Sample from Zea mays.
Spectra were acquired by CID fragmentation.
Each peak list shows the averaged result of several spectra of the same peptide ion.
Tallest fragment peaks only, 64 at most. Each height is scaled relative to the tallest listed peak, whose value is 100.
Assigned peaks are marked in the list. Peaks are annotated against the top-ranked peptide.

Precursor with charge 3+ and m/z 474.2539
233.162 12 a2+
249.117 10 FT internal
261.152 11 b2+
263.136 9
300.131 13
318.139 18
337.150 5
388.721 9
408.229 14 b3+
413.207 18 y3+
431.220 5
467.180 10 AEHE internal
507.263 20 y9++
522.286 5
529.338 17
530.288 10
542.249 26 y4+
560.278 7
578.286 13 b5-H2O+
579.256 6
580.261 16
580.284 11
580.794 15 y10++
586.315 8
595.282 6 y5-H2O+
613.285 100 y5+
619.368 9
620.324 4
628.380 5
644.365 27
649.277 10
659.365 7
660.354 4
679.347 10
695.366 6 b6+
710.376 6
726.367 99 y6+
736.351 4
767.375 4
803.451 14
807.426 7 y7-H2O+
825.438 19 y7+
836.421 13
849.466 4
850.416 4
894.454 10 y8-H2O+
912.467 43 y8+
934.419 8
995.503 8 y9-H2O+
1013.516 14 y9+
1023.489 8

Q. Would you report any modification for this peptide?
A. Negative.

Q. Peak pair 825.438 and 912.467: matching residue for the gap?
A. With a residue mass of 87.032, serine (S) matches the gap of 87.029.

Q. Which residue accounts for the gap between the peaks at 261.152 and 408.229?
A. The residue matching the gap of 147.077 is phenylalanine (F), residue mass 147.068.

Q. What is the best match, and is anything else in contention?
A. FLFTSVLAEHEK
How sure: firm, 99%

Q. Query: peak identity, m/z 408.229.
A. m/z 408.229 is identified as b3+, representing the first 3 residues (FLF), charge 1+.